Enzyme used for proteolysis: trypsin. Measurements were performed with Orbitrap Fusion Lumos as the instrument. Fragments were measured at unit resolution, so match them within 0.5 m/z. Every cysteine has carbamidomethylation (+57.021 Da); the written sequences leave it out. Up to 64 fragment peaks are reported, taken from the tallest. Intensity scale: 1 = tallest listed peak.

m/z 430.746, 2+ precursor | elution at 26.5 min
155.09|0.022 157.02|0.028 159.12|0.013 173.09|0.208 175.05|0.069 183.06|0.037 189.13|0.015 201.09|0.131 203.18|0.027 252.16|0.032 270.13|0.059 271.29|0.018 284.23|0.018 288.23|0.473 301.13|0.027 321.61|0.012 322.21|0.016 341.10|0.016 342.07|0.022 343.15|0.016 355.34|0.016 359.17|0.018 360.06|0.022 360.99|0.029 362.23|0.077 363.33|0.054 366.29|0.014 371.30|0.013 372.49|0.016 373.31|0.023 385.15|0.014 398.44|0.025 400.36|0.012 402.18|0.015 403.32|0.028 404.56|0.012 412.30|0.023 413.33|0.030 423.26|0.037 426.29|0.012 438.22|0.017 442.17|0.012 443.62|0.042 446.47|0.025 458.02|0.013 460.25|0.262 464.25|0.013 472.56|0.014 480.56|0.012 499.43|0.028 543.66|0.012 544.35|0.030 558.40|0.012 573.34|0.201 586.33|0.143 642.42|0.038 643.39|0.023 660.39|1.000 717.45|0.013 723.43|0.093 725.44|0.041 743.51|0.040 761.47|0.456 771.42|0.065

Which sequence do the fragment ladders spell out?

The precursor at m/z 430.746, charge 2+, has a neutral mass of 859.477 Da.

y series, read from the C-terminus, starting from water plus a proton (19.018):
y1 175.05: +156.03 = R
y2 288.23: +113.18 = L/I
y3 403.32: +115.09 = D
y4 460.25: +56.93 = G
y6 660.39: +200.14 = perhaps A + E, or L/I + S, or T + V (order unknown)
y7 761.47: +101.08 = T
Gap from the last y ion to MH+: 99.01 = V

Together the steps give VT<gap 200.14>GDLR, with each open stretch written as its mass. Each L may be isoleucine.

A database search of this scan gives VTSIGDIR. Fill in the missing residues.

SI accounts for the 200.14 gap (calc. 200.116).
Its calculated mass is 859.476 Da, and the precursor gives 859.477.

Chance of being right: 0.99
Matched peaks: 175.05 y1 | 288.23 y2 | 403.32 y3 | 460.25 y4 | 660.39 y6 | 761.47 y7 | 201.09 b2 | 642.42 y6-18 | 743.51 y7-18 | 183.06 b2-18 | 173.09 a2 | 573.34 y5 or b6